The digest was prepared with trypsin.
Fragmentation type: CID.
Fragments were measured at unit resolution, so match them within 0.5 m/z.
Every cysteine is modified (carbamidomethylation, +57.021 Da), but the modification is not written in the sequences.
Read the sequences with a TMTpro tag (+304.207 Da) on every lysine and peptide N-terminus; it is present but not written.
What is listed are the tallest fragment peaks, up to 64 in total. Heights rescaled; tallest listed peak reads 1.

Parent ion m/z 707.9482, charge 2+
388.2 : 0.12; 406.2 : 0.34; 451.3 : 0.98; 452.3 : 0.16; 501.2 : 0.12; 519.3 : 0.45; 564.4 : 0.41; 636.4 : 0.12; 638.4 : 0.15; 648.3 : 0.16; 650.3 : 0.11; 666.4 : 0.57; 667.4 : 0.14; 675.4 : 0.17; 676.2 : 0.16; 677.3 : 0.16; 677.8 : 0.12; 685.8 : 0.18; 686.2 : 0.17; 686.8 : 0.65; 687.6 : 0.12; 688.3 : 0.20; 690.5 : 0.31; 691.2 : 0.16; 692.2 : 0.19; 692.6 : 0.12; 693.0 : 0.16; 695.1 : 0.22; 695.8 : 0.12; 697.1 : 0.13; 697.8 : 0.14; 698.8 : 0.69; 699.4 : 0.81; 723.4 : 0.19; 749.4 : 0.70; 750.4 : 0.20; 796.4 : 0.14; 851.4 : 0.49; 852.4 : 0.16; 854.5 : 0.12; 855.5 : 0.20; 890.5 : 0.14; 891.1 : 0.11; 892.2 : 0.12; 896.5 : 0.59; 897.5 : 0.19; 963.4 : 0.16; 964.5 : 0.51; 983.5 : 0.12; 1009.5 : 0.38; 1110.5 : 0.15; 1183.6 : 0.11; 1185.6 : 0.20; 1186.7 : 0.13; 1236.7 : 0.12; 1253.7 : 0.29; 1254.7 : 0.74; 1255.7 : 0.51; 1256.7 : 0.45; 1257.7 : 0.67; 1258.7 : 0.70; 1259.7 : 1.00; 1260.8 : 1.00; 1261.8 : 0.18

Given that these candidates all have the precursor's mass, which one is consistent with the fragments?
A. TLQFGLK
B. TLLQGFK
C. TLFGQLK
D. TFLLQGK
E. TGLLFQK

Choose C, TLFGQLK.

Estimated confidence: very high, 99%
Matched peaks:
  451.3 y(1) +K
  564.4 y(2) +L
  692.6 y(3) +Q
  749.4 y(4) +G
  896.5 y(5) +F
  1009.5 y(6) +L
  406.2 b(1) +T
  519.3 b(2) +L
  666.4 b(3) +F
  723.4 b(4) +G
  851.4 b(5) +Q
  964.5 b(6) +L
  675.4 y(3)-17
  648.3 b(3)-18
  638.4 a(3)
  698.8 prec-18(2+)
  452.3 y(1) isotope
  667.4 b(3) isotope
  750.4 y(4) isotope
  852.4 b(5) isotope
  897.5 y(5) isotope